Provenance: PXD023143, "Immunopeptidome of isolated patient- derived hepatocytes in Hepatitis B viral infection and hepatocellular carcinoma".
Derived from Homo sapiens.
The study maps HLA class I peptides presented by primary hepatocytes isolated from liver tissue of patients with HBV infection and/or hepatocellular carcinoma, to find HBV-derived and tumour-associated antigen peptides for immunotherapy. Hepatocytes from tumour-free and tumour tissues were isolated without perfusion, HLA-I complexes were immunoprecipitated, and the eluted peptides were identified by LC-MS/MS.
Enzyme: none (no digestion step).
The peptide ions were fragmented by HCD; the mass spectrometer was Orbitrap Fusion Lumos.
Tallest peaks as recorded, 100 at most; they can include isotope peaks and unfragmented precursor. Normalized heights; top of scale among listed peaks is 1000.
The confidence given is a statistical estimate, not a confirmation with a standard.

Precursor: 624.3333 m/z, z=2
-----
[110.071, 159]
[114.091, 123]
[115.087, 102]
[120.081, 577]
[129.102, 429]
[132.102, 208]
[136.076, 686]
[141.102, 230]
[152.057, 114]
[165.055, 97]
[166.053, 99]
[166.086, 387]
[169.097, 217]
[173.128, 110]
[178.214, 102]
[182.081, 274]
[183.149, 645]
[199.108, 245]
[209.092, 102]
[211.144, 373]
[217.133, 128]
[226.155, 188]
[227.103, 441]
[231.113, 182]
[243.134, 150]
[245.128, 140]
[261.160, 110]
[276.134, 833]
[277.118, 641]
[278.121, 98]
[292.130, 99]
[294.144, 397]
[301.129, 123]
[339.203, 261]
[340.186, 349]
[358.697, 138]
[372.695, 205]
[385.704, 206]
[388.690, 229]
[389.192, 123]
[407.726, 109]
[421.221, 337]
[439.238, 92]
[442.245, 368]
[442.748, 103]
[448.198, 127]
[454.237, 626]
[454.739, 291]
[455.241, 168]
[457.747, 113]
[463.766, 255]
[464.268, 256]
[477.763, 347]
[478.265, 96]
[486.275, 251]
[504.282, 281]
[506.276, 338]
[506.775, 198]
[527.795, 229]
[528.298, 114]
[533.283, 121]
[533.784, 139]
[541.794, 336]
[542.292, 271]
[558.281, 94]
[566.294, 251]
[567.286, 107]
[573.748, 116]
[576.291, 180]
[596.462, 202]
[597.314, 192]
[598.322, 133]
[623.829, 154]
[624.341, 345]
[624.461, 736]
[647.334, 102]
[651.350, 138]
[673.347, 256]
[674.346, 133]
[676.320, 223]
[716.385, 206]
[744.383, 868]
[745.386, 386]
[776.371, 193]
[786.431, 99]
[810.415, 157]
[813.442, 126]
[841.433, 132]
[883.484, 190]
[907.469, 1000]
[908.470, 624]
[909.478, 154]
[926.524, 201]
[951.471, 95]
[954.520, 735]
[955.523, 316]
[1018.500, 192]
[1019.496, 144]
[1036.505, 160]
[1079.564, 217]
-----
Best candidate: APKYHFPIQF (prob. 99%)
Mods: none
Elemental formula: C63H86N14O13
Theoretical neutral mass: 1246.6499 Da
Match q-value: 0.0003
Taxon: Homo sapiens
Observed mass: 1246.652 Da
Ion assignments:
166.086: y1+
294.144: y2+
504.282: y4+
651.350: y5+
951.471: y7+
1079.564: y8+
169.097: b2+
597.314: b5+
744.383: b6+
372.695: b6++
841.433: b7+
421.221: b7++
954.520: b8+
477.763: b8++
541.794: b9++
276.134: y2-H2O+
277.118: y2-NH3+
442.245: b4-H2O+
533.283: b9-NH3++
141.102: a2+
716.385: a6+
813.442: a7+
926.524: a8+
339.203: internal PIQ
448.198: internal YHF
576.291: internal KYHF
673.347: internal PKYHF
110.071: immonium H
120.081: immonium F
136.076: immonium Y
278.121: y2-NH3+ isotope
478.265: b8++ isotope
533.784: b9-NH3++ isotope
542.292: b9++ isotope
598.322: b5+ isotope
674.346: internal PKYHF isotope
745.386: b6+ isotope
955.523: b8+ isotope
Probable second peptide in the scan: LPEPPFPHAEL (2+, m/z 623.83): y1+ 132.102, b2+ 211.144, b3+ 340.186, y5+ 566.294, y7+ 810.415, y8+ 907.469, y9+ 1036.505